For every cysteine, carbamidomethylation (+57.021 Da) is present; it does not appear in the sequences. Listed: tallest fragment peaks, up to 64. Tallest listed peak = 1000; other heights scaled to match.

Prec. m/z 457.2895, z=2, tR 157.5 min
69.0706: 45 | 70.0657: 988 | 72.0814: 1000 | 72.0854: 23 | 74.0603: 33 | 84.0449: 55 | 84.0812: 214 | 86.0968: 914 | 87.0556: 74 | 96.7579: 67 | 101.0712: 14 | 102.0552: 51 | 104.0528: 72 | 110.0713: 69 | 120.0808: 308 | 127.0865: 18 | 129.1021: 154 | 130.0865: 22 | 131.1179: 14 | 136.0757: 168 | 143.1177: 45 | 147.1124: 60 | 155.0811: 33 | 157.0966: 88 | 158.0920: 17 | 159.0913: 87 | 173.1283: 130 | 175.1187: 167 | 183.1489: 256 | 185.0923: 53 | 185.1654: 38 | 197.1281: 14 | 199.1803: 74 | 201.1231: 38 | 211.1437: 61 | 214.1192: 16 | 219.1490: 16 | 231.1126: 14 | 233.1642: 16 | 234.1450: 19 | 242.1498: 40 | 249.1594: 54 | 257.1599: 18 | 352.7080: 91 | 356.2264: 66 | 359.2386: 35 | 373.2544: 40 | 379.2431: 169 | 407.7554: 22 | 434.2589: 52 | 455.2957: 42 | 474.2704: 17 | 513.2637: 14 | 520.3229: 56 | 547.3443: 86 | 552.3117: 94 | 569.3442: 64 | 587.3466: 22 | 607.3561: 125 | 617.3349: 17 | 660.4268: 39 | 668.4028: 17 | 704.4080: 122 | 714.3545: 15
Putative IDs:
  VGPLISLSK 99%
Formula: C42H76N10O12; Theoretical neutral mass: 912.5644 Da; Precursor error: +0.0 ppm; Share of listed intensity explained: 64%; Bonds covered: 7 of 8; Source protein: Eukaryotic translation initiation factor 4 gamma 2 (TRIADDRAFT_63472, B3RJN9)
Fragment matches: 70.07 (P immonium), 72.08 (V immonium), 84.08 (K-NH3 immonium), 86.10 (L/I immonium), 127.09 (int(GP-CO)), 129.10 (a2), 130.09 (y1-NH3), 147.11 (y1), 155.08 (int(GP)), 157.10 (b2), 173.13 (int(IS-CO)), 183.15 (int(PL-CO)), 201.12 (int(IS)), 211.14 (int(PL)), 234.15 (y2), 379.24 (y7 2+), 407.76 (y8 2+), 434.26 (y4), 547.34 (y5), 660.43 (y6)
Likely interfering peptide: KQVVNVPSFVVR/3 at m/z 457.94, with 175.12 (y1), 257.16 (b2), 356.23 (b3), 373.25 (y3), 455.30 (b4), 520.32 (y4), 607.36 (y5), 668.40 (b6), 704.41 (y6)

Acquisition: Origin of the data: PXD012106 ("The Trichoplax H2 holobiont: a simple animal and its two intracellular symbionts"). Derived from Trichoplax sp. H2. Sample conditions: material: whole animals. Proteolysis: trypsin. Instrument and fragmentation method: Q Exactive, HCD.